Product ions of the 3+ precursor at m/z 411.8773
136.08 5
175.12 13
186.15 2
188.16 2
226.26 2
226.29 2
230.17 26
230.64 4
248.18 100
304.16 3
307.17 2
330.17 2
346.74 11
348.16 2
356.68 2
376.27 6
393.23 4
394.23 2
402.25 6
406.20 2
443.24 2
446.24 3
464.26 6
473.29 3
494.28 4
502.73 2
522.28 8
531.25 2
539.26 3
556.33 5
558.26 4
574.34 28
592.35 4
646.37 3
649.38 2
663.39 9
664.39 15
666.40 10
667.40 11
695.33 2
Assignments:
mz,ion
136.08,immonium Y
175.12,y1
230.17,whole tag
230.64,y3²⁺
304.16,y2
330.17,b3²⁺
348.16,y5-NH3²⁺
356.68,y5²⁺
393.23,b1
406.20,parent-NH3³⁺
443.24,y3-NH3
494.28,a2
522.28,b2
558.26,y4-NH3
695.33,y5-NH3
Peptide call: (+229.16)-YEHDRER - 99%
Matched intensity: 25%; Bond coverage: 6 of 6; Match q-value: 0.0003; Source protein: Zinc finger CCCH domain-containing protein 13 (ZC3H13, Q5T200); Location: 1305-1311; Measured neutral mass: 1232.610 Da; Order not shown by the fragments: none

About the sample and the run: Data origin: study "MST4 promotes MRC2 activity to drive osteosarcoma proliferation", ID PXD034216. The sample derives from Homo sapiens. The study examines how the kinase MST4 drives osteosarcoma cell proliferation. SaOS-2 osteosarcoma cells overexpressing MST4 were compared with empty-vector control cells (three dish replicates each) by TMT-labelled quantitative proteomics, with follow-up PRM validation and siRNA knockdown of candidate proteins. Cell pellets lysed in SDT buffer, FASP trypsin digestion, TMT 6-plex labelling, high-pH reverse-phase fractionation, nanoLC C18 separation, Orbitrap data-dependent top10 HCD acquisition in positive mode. Sample details: strain: SaOS-2; material: osteosarcoma cells; tmt mix: MST4 overexpression and empty vector control, three replicates each. The protease here was trypsin. Run on Orbitrap Fusion, fragmented with HCD.